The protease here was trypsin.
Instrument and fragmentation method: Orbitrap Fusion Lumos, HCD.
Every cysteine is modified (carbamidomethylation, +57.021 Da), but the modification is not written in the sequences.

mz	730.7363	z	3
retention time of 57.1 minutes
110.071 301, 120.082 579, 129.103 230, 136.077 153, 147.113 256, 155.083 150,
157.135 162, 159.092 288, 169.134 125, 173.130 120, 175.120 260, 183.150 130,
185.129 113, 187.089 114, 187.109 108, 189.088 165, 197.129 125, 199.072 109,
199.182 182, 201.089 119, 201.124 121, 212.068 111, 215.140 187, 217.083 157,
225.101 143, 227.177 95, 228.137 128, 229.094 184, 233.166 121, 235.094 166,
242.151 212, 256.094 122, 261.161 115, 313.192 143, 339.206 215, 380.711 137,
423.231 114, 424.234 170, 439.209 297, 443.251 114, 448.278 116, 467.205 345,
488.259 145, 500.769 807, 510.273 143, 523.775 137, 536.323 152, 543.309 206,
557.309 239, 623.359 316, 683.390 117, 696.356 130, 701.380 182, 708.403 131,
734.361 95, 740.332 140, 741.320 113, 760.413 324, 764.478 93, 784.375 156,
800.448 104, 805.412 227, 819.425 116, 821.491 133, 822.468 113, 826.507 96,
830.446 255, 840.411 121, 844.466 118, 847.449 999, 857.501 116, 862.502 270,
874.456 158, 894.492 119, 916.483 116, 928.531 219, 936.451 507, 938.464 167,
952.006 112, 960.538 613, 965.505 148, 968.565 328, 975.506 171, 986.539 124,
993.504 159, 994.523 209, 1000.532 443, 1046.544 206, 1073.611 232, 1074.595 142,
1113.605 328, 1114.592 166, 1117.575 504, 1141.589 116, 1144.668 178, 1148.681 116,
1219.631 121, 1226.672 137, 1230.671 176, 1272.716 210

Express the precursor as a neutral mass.
The expression (m/z − 1.00728) × 3 evaluates to 2189.187 Da.

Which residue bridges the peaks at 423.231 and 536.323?
The two peaks differ by 113.092; this matches leucine or isoleucine (L/I), residue mass 113.084.

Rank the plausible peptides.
{"ANSGHPGIALGAAIISHSLFTR": "99%"}

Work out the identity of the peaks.
y(7) = 847.449, y(8) = 960.538, immonium F = 120.082, b(13) = 1117.575, b(5) = 467.205, y(6) = 760.413, y(5) = 623.359, immonium H = 110.071, a(5) = 439.209, y(17)^2 = 862.502, y(1) = 175.120, y(9) = 1073.611, b(9) = 805.412, int(PGIA) = 339.206, int(GIA) = 242.151, y(12) = 1272.716, b(12) = 1046.544, y(10) = 1144.668, b(14) = 1230.671, b(11) = 975.506, y(7)^2 = 424.234, y(4) = 536.323, b(11)^2 = 488.259, b(5)-18^2 = 225.101, y(6)^2 = 380.711, b(12)^2 = 523.775, b(3)-17 = 256.094, b(18)-17^2 = 819.425, y(3) = 423.231, b(8) = 734.361